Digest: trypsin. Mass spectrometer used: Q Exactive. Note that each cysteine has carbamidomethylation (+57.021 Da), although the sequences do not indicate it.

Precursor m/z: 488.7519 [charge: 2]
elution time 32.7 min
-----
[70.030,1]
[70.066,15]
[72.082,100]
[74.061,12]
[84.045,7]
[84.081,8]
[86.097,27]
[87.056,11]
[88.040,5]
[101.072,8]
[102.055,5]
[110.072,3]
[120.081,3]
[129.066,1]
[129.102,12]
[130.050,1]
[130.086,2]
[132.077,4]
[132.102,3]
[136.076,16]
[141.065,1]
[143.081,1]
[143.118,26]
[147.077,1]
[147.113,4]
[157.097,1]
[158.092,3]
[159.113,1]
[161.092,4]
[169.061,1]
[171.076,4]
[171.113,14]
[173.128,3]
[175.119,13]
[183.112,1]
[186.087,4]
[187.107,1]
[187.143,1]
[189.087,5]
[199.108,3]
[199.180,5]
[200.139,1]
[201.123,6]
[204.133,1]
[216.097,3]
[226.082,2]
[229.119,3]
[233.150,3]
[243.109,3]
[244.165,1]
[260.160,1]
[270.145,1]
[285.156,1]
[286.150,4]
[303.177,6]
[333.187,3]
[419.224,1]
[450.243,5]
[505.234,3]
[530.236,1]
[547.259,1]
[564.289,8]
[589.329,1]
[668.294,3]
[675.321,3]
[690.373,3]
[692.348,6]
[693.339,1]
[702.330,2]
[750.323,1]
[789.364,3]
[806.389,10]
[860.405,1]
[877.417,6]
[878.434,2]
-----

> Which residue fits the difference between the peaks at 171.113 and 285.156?
Subtraction gives 114.043, which matches the residue mass of asparagine (N) (114.043).

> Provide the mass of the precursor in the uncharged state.
First m/z − 1.00728, then × 2: 975.489 Da.

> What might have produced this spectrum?
VANQNFQR
ID confidence: 0.99
Other contenders: none found

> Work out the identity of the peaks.
175.119: y1
303.177: y2
450.243: y3
564.289: y4
692.348: y5
806.389: y6
877.417: y7
171.113: b2
285.156: b3
158.092: y1-17
286.150: y2-17
547.259: y4-17
675.321: y5-17
789.364: y6-17
860.405: y7-17
143.118: a2
186.087: internal-AN
243.109: internal-NQ
72.082: V immonium
84.045: Q-17 immonium
87.056: N immonium
101.072: Q immonium
120.081: F immonium